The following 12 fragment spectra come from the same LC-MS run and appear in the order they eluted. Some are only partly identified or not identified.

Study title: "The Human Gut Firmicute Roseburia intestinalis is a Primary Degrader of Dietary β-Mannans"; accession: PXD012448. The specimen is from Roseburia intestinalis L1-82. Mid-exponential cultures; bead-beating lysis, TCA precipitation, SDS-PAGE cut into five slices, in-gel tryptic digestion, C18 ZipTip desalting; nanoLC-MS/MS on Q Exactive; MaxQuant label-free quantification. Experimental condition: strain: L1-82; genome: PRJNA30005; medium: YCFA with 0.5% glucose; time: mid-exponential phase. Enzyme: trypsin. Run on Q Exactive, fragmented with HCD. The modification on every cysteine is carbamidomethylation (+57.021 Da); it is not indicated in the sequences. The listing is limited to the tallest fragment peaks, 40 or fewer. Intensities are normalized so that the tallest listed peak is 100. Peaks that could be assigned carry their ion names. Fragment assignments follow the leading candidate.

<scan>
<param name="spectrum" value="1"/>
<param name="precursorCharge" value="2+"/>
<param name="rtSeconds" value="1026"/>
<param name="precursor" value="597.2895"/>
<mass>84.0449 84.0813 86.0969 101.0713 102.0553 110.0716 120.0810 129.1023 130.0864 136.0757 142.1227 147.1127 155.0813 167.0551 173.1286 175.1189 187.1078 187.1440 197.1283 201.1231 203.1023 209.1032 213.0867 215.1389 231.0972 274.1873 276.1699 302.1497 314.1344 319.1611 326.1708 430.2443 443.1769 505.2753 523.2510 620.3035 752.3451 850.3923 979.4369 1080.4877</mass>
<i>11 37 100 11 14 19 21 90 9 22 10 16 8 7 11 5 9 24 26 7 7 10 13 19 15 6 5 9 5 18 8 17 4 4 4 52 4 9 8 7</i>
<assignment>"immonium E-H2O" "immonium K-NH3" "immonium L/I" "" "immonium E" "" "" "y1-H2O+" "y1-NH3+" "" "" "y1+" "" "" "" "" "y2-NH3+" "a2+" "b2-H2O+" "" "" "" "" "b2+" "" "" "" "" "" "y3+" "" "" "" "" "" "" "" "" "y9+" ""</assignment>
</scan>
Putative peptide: TLM(ox)DVEGIDGK
Est. probability: 50%

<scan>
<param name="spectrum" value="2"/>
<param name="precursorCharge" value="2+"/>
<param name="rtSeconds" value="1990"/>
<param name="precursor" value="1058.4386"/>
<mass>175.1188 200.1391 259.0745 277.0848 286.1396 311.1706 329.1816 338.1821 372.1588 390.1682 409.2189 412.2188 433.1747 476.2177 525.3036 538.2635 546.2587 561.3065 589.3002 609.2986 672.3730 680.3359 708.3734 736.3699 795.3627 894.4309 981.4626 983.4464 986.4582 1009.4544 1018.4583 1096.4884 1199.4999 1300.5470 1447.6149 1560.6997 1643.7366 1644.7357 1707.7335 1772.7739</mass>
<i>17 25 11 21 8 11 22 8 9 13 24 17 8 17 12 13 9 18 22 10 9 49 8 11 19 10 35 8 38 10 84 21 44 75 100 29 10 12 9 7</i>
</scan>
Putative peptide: unknown

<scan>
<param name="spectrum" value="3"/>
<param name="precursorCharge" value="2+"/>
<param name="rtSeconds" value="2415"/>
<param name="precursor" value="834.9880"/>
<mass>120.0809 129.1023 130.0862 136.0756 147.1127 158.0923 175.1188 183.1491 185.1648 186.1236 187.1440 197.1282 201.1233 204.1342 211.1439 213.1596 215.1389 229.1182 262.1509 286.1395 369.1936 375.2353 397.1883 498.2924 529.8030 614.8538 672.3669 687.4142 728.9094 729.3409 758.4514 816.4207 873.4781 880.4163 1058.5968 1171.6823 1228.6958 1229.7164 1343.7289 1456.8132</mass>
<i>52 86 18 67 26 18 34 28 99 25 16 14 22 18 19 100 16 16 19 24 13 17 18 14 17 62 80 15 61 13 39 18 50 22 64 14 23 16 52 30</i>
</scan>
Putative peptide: unidentified

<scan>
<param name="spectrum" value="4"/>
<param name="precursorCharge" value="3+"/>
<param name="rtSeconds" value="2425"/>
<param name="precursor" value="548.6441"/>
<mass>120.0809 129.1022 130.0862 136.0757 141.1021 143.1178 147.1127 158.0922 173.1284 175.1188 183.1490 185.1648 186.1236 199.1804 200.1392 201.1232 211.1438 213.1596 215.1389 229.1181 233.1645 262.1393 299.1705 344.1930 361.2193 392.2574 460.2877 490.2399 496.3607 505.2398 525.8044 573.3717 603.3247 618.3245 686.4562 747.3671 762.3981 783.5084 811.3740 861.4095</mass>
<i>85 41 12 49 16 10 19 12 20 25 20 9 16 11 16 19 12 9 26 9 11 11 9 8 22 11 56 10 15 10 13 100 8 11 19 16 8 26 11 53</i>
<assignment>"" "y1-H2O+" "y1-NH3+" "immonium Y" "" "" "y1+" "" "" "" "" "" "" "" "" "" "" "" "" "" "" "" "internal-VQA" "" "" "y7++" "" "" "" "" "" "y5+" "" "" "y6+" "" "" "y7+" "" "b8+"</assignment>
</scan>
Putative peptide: (pyro)-QAYTMGILPIVQAKK
Est. probability: 70%

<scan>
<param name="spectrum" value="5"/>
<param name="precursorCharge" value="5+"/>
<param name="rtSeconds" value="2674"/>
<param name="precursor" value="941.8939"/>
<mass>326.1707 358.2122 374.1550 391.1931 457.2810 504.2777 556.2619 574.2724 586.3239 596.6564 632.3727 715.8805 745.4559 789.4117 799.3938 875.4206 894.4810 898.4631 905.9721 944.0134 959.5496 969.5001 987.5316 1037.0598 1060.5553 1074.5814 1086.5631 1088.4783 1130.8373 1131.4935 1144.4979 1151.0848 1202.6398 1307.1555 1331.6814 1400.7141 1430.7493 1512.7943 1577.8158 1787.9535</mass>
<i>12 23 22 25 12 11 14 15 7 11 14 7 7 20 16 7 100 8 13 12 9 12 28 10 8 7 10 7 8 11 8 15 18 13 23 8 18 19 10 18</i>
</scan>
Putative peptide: none found

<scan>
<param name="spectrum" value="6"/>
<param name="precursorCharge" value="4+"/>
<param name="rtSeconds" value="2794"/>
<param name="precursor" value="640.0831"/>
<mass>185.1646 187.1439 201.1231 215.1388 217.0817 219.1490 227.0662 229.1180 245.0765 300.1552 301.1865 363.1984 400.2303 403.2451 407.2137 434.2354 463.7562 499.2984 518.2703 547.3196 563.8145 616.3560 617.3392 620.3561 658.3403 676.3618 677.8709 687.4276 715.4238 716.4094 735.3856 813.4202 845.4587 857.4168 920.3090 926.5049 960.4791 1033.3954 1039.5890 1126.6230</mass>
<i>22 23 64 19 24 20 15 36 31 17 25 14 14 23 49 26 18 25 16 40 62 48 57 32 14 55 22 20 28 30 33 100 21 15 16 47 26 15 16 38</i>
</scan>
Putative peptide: unassigned

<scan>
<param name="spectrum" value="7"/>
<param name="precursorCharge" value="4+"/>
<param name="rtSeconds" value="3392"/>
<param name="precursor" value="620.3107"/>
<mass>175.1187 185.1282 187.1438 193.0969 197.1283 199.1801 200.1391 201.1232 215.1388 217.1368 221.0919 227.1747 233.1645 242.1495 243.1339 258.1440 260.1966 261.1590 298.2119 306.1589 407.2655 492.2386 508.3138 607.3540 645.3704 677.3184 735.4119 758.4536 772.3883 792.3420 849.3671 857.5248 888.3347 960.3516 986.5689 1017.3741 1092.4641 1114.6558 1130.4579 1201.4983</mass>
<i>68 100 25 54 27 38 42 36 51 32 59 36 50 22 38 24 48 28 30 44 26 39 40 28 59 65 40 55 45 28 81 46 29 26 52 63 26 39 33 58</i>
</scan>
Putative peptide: unassigned

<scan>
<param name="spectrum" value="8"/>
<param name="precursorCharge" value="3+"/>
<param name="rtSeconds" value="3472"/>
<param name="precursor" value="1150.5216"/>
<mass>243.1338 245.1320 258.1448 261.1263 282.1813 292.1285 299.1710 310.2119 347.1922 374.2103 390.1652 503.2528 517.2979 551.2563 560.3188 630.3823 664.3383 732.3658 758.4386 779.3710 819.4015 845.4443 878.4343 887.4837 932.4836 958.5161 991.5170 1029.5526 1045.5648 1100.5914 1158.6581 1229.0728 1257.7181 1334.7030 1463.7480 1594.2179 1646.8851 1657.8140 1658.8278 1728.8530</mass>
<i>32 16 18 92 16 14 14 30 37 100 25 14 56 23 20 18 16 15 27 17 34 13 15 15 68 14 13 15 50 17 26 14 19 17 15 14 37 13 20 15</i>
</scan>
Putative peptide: not identified
Seems to contain ions of: M(ox)LLEEETECFCFLAGHESFAAAEGAIGIAEK (3+, m/z 1149.53): 261.1263: b2+; 347.1922: y3+; 374.2103: b3+; 503.2528: b4+; 517.2979: y5+; 630.3823: y6+; 758.4386: y8+; 887.4837: y9+; 958.5161: y10+; 1029.5526: y11+; 1100.5914: y12+; 1334.7030: y14+; 1657.8140: y17+; 1728.8530: y18+

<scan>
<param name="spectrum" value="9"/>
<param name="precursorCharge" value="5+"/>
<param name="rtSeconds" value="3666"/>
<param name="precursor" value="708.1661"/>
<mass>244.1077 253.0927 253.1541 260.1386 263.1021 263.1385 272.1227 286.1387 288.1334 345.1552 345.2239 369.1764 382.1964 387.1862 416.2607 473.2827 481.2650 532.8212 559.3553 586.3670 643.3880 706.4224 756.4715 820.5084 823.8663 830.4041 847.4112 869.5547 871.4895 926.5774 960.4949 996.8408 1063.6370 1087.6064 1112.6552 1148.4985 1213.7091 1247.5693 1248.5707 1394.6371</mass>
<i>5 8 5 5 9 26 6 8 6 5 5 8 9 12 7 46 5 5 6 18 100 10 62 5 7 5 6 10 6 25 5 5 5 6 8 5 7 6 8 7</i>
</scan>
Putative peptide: unidentified

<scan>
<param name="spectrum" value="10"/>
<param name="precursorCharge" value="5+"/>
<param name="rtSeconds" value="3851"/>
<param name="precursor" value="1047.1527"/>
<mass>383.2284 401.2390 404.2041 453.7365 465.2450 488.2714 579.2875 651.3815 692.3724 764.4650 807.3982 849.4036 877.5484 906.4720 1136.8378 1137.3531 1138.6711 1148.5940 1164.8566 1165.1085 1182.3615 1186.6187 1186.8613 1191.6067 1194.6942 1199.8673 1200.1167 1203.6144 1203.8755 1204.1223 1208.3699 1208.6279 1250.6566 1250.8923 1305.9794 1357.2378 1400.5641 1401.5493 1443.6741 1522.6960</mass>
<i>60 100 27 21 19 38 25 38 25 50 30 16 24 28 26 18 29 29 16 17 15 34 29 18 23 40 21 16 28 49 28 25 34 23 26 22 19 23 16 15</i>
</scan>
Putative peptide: none found

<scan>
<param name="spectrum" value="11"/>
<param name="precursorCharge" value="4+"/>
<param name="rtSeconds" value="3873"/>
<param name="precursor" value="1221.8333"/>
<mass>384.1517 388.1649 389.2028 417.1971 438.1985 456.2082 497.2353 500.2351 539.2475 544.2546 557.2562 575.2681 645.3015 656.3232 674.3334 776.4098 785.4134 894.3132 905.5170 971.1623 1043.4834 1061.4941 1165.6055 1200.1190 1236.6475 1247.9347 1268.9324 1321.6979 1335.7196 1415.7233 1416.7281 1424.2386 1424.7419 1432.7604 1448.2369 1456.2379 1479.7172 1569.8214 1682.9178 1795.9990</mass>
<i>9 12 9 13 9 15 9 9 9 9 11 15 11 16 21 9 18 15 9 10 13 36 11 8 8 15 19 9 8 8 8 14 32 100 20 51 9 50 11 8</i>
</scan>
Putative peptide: not identified

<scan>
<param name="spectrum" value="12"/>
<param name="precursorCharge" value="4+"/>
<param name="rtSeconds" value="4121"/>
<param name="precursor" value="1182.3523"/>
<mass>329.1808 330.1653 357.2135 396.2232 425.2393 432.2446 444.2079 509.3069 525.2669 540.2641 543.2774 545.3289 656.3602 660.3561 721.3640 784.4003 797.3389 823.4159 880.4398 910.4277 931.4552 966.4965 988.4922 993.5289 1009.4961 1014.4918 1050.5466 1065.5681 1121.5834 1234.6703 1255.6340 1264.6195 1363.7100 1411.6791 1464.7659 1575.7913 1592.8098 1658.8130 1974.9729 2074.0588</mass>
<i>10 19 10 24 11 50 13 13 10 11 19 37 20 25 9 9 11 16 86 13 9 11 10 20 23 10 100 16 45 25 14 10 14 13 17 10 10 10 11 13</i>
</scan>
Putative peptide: none found